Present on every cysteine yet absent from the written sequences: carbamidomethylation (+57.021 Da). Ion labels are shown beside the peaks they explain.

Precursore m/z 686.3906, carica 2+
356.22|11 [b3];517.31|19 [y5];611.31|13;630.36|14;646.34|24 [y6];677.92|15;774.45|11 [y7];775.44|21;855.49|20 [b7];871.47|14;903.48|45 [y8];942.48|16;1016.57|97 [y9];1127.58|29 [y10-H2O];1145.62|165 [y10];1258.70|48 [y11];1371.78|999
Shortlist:
1) LIELEKELEAGK - 99%
Molecular formula: C61H106N14O21 | Theoretical neutral mass: 1370.7657 Da | Bonds covered: 7 of 11 | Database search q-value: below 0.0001 | Measured neutral mass: 1370.767 Da | Order not fixed by the main ion series: L8-K12

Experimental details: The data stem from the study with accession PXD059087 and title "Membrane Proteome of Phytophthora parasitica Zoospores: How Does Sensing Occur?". Sample origin: Phytophthora nicotianae. Experimental condition: material: zoospore flagella membrane fraction; time: zoospore stage; medium: V8 liquid medium, then 2% water agar for 7 days, zoospores released in water; extract: membrane-enriched (Mem-PER), SDS-PAGE gel band in-gel tryptic digest. The proteins were cleaved with trypsin. The spectra were recorded on timsTOF Pro.